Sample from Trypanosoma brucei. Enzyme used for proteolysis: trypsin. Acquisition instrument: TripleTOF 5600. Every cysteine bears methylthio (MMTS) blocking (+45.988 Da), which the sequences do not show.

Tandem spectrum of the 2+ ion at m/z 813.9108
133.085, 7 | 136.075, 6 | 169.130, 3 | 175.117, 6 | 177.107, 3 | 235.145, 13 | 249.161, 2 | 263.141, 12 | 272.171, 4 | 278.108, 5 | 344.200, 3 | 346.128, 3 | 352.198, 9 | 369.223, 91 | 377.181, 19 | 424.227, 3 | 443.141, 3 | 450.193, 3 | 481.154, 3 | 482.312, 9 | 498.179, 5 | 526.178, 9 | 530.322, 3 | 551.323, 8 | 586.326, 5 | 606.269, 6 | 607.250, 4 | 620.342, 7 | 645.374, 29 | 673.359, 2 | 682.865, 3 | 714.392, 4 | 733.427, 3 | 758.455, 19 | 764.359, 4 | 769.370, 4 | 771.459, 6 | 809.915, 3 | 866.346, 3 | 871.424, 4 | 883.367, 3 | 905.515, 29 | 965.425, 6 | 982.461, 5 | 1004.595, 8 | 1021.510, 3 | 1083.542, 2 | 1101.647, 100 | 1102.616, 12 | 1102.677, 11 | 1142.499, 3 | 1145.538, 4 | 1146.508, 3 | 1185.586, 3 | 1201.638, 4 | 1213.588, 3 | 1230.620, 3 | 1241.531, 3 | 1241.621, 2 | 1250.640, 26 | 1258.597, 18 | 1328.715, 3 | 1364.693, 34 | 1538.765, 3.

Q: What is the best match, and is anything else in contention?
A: {"VYNCPVFIYIPPR": "near certain, 99%"}

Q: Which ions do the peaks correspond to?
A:
y9	1101.65
y3	369.22
y11	1364.69
y7	905.52
y5	645.37
y10	1250.64
b3	377.18
y6	758.46
b10	1258.60
a2	235.15
b2	263.14
y3-17	352.20
y4	482.31
b4	526.18
y9^2+	551.32
y8	1004.60
int(PVFIY)	620.34
Y immonium	136.08
y1	175.12
b8-17	965.43
a4	498.18
b8	982.46
int(YN)	278.11
y12^2+	764.36
b9	1145.54
y2	272.17
int(FIY)	424.23
y11^2+	682.87
int(PVF)	344.20
int(PVFIYI)	733.43
int(CPV)	346.13
a10	1230.62